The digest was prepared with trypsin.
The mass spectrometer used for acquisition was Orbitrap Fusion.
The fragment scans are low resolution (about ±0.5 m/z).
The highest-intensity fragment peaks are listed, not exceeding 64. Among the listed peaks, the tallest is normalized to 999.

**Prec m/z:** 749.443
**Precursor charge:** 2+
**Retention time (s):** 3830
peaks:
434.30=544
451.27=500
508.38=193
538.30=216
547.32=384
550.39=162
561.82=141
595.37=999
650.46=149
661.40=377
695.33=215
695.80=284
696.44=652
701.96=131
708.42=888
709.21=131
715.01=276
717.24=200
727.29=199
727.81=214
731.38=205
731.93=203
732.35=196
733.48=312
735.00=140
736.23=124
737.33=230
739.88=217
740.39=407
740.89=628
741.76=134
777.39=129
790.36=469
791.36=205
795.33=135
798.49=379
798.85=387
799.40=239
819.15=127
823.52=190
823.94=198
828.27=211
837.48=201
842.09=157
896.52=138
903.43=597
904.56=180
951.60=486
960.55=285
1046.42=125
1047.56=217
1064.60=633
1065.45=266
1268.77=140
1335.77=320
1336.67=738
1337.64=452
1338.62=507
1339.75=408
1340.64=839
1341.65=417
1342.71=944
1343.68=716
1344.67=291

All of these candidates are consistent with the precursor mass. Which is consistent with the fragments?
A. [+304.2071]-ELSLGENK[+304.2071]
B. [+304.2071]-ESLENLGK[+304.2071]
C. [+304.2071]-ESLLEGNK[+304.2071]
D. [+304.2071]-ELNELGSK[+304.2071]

D; [+304.2071]-ELNELGSK[+304.2071].

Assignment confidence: 99%
What each peak is: 451.27 = y1, 538.30 = y2, 595.37 = y3, 708.42 = y4, 837.48 = y5, 951.60 = y6, 1064.60 = y7, 434.30 = b1, 547.32 = b2, 661.40 = b3, 790.36 = b4, 903.43 = b5, 960.55 = b6, 1047.56 = b7, 740.39 = p-H2O++, 791.36 = b4 M+1, 904.56 = b5 M+1, 1065.45 = y7 M+1